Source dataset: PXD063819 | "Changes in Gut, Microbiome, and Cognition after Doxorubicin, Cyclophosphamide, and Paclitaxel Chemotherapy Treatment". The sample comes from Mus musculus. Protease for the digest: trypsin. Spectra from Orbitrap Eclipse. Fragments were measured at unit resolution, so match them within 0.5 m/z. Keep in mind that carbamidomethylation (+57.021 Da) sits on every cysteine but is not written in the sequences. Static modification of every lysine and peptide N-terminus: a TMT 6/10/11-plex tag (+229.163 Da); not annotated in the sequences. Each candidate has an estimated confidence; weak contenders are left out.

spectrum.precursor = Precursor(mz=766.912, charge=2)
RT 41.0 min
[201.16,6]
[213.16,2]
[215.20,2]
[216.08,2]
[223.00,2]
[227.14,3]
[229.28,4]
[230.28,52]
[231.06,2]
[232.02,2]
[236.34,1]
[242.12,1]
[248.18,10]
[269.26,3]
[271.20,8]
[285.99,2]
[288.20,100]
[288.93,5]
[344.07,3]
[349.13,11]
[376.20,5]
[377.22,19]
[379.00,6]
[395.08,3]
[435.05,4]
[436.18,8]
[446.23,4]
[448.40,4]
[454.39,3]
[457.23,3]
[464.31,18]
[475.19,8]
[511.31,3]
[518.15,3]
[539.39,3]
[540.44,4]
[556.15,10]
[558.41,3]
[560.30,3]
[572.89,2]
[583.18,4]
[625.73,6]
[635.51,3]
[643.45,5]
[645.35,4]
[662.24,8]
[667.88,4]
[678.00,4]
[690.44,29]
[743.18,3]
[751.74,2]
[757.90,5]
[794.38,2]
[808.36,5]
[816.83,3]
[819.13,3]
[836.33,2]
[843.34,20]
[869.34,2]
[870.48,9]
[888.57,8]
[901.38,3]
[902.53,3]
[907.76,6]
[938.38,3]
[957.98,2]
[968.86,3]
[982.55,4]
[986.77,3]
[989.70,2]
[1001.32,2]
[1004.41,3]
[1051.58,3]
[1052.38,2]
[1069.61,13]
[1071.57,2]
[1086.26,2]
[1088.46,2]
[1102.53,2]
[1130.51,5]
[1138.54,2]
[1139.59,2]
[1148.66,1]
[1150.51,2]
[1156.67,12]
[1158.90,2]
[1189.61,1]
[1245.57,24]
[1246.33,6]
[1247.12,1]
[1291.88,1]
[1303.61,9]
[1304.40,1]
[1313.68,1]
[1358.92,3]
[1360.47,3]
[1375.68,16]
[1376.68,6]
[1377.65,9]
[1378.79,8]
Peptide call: FSPEPTLEDIR
Confidence: near certain
Modifications: only the fixed ones
Molecular formula: C66[13C]4H110N15[15N]O22
Explained intensity: 45%
Bond coverage: 5 of 10
Taxon: Mus musculus
Residues whose order the peaks leave open: P3-E4, P5-T6, L7-D9, I10-R11
Interpreted peaks: 271.20 y2-NH3, 288.20 y2, 349.13 a1, 377.22 b1, 446.23 b2-H2O, 464.31 b2, 645.35 y5, 690.44 b4, 757.90 precursor-H2O²⁺, 843.34 y7, 870.48 b6-H2O, 888.57 b6, 1051.58 y9-H2O, 1069.61 y9, 1156.67 y10, 1245.57 b9